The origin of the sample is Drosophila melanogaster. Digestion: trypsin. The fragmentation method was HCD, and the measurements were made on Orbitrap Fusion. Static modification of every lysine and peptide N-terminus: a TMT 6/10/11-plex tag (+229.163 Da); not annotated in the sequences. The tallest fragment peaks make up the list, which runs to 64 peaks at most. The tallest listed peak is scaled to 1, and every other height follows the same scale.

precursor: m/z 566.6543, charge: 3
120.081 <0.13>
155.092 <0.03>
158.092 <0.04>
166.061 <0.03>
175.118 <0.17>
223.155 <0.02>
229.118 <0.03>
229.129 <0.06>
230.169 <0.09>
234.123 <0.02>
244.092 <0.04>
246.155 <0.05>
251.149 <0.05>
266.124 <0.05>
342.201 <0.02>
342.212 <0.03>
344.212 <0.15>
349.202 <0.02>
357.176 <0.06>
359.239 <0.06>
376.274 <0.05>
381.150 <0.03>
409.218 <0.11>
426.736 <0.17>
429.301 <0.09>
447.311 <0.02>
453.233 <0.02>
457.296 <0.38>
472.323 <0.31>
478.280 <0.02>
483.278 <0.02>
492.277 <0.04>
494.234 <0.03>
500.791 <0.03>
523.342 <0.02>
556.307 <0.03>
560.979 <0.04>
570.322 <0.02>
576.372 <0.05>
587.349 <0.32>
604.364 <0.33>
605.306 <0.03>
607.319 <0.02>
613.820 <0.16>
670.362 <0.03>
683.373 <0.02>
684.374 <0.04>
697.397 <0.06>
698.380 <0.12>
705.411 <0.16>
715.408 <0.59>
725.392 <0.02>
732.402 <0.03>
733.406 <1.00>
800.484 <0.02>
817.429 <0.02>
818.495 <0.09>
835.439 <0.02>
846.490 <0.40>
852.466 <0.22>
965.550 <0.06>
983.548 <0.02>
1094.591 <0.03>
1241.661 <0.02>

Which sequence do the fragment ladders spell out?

Precursor: m/z 566.6543; charge: 3+; neutral mass: 1696.941 Da.

y series, C-terminal end first, starting from the mass of water plus a proton (19.018):
y1 175.118: +156.100 = R
y2 246.155: +71.037 = A
y3 359.239: +113.084 = L/I
y4 472.323: +113.084 = L/I
y5 587.349: +115.026 = D
y6 715.408: +128.059 = Q
y7 852.466: +137.058 = H
y8 965.550: +113.084 = L/I
y9 1094.591: +129.041 = E
y10 1241.661: +147.070 = F
Mass difference, last y ion to MH+: 456.29 = a gap (could be A + R, or L/I + N, or Q + V, after taking off the terminal +229.16, in either order)

b ions in order from the N-terminus, measured from a proton (1.007):
b1 344.212: +343.205 = N with the terminal +229.16
b2 457.296: +113.084 = L/I
b3 604.364: +147.068 = F
b4 733.406: +129.042 = E
b5 846.490: +113.084 = L/I
b6 983.548: +137.058 = H

Result: NLFELHQDLLAR, 1696.946 Da (calculated). The mass differences alone cannot distinguish L from I.

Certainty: 99%
Assigned peaks: immonium F 120.081 | y1-NH3 158.092 | y1 175.118 | int LH-CO 223.155 | int DL 229.118 | y2-NH3 229.129 | intact tag 230.169 | int QD 244.092 | y2 246.155 | int LH 251.149 | int HQ 266.124 | int DLL 342.201 | y3-NH3 342.212 | b1 344.212 | y6-H2O++ 349.202 | int QDL 357.176 | y3 359.239 | int HQD 381.150 | y7++ 426.736 | a2 429.301 | b2 457.296 | y4 472.323 | y8++ 483.278 | b6++ 492.277 | int LHQD 494.234 | b7++ 556.307 | parent-NH3+++ 560.979 | y5-NH3 570.322 | a3 576.372 | y5 587.349 | b3 604.364 | b8-NH3++ 605.306 | b8++ 613.820 | b9++ 670.362 | y6-H2O 697.397 | y6-NH3 698.380 | a4 705.411 | y6 715.408 | b4 733.406 | a5 818.495 | y7-NH3 835.439 | b5 846.490 | y7 852.466 | y8 965.550 | b6 983.548 | y9 1094.591 | y10 1241.661